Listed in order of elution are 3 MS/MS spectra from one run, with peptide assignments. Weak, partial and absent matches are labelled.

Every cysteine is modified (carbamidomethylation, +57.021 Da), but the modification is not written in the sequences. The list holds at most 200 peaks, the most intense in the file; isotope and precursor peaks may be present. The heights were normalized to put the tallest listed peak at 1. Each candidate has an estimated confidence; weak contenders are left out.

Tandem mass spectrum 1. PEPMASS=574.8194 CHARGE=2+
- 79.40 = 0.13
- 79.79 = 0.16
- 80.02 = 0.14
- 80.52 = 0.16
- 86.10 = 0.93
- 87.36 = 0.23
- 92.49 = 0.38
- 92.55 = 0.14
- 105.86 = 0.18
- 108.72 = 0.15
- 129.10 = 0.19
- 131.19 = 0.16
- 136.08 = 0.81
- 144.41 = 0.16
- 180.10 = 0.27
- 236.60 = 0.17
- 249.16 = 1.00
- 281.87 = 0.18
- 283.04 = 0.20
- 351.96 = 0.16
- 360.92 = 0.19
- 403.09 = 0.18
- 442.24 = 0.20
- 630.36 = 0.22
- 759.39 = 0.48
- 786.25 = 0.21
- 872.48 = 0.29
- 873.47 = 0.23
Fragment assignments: 86.10 [imm. L/I] | 136.08 [imm. Y] | 249.16 [a2] | 630.36 [y5] | 759.39 [y6] | 872.48 [y7]
Putative peptide: YILEELNVR (probable, 90%)
Residues the ladder does not order: Y1-I2, E5-R9

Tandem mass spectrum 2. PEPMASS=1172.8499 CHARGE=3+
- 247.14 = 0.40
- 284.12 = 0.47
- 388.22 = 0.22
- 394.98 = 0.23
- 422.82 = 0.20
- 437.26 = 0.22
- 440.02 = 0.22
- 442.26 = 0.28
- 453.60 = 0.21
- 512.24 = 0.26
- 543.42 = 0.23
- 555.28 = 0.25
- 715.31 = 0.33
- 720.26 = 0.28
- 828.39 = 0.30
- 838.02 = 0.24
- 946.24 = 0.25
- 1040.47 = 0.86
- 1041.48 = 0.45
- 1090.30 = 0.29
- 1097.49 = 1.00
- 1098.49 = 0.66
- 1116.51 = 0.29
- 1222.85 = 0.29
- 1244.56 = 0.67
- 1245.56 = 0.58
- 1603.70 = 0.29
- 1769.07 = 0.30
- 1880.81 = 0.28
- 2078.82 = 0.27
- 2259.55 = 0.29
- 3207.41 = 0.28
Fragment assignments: 247.14 [b2] | 284.12 [internal PAD] | 512.24 [internal PADLD] | 555.28 [y5] | 715.31 [y6] | 828.39 [y7] | 1040.47 [y9] | 1041.48 [y9+i] | 1097.49 [y10] | 1098.49 [y10+i] | 1244.56 [y11] | 1245.56 [y11+i]
Putative peptide: VFPADLDQTAMHGESSYYIM[Oxidation]FGPDICGYSTK (outside chance, 35%); VFPADLDQTAM[Oxidation]HGESSYYIMFGPDICGYSTK (outside chance, 25%)
Too few site-determining ions to place the modification firmly.

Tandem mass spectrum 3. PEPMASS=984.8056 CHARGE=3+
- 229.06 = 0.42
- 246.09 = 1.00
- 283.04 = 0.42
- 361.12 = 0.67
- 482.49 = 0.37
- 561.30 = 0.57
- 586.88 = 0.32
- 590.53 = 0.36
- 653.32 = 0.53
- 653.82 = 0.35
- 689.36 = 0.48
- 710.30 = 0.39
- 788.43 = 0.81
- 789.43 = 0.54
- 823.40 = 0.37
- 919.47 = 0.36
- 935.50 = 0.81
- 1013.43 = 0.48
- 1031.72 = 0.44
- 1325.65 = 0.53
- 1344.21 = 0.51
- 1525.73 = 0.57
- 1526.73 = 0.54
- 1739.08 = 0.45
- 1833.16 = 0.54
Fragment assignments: 229.06 [b2-NH3] | 246.09 [b2] | 361.12 [b3] | 561.30 [y4] | 653.32 [internal PLNDNV] | 689.36 [y5] | 788.43 [y6] | 789.43 [y6+i] | 935.50 [y7] | 1013.43 [b9] | 1525.73 [y13] | 1526.73 [y13+i]
Putative peptide: NMDPLNDNVTSLLSNSSSQFVQDLWK (probable, 90%)
Residues the ladder does not order: N1-M2, P4-V9, T10-L13, S14-Q19, D23-K26

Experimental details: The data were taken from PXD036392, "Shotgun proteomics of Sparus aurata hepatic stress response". Sample: Sparus aurata. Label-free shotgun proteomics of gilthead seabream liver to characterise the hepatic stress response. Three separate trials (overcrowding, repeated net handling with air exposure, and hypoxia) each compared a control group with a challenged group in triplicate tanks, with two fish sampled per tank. Sample details: material: liver; trial: net handling; time: 45 days. Peptides were generated by digestion with trypsin. The peptides were measured on Q Exactive.